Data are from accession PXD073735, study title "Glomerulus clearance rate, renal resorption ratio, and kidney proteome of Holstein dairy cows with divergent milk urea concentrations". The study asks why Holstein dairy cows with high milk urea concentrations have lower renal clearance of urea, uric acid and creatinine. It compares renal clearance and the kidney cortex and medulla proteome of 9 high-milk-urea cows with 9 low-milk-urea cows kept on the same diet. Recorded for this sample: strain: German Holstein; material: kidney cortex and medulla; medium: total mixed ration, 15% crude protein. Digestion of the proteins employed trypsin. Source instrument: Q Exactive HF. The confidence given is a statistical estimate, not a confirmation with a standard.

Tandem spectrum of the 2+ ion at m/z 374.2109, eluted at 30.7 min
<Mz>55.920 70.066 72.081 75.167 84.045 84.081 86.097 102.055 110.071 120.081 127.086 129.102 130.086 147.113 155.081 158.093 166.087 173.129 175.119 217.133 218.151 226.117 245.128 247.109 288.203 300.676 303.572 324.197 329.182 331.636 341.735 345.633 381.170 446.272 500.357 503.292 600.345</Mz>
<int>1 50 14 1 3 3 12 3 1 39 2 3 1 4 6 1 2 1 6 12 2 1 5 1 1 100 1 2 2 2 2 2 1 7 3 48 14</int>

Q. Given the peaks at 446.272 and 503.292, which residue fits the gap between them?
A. The peaks are 57.020 apart, matching glycine (G) with residue mass 57.021.

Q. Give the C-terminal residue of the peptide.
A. It is arginine (R).

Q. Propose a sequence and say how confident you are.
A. FPGASLR, very strong

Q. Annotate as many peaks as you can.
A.
70.066,Imm-P
86.097,Imm-L/I
120.081,Imm-F
127.086,int(PG-CO)
155.081,int(PG)
158.093,y1-NH3
175.119,y1
217.133,a2
226.117,int(PGA)
245.128,b2
288.203,y2
300.676,y6²⁺
329.182,int(GASL)
446.272,y4
503.292,y5
600.345,y6